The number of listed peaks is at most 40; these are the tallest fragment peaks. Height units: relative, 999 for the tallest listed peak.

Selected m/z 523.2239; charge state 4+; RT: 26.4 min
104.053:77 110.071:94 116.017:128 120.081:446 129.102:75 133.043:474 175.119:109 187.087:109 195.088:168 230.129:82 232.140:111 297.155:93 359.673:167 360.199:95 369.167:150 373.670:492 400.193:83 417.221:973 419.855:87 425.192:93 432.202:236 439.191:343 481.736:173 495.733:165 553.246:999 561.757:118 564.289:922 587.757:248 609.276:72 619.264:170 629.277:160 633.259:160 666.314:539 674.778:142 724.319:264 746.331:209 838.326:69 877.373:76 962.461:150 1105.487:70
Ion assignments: 175.119 (y(1)) | 232.140 (y(2)) | 360.199 (y(3)) | 417.221 (y(4)) | 564.289 (y(5)) | 724.319 (y(6)) | 609.276 (b(5)) | 746.331 (b(6)) | 373.670 (b(6)++) | 877.373 (b(7)) | 439.191 (b(7)++) | 495.733 (b(8)++) | 1105.487 (b(9)) | 553.246 (b(9)++) | 369.167 (b(9)+++) | 633.259 (b(10)++) | 400.193 (y(4)-NH3) | 674.778 (b(11)-H2O++) | 195.088 (internal GH) | 104.053 (imm. M) | 110.071 (imm. H) | 120.081 (imm. F) | 133.043 (imm. C(cam))
Best candidate: RHEEGHMLN[+0.9840]C[+57.0215]TC[+57.0215]FGQGR
Match probability: 0.99
Elemental formula: C83H128N30O28S3; Calculated monoisotopic mass: 2088.8676 Da; Matched intensity: 71%; Cleavages seen: 12 of 16; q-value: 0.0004; Observed mass: 2088.866 Da

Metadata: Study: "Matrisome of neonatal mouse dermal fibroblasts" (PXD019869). Material from Mus musculus was analysed. Fibroblast-derived ECM decellularized (Triton X-100, ammonium hydroxide), solubilized in 8 M urea/DTT, deglycosylated, Lys-C/trypsin digested; nanoLC C18 120-min gradient, Orbitrap Velos Pro, data-dependent top-10 HCD. Experimental condition: material: extracellular matrix deposited by neonatal dermal fibroblasts; genotype: wild type; extract: decellularized matrix, urea solubilized, deglycosylated, Lys-C/trypsin digest. The digest was prepared with trypsin. Measurements were performed with LTQ Orbitrap Velos as the instrument.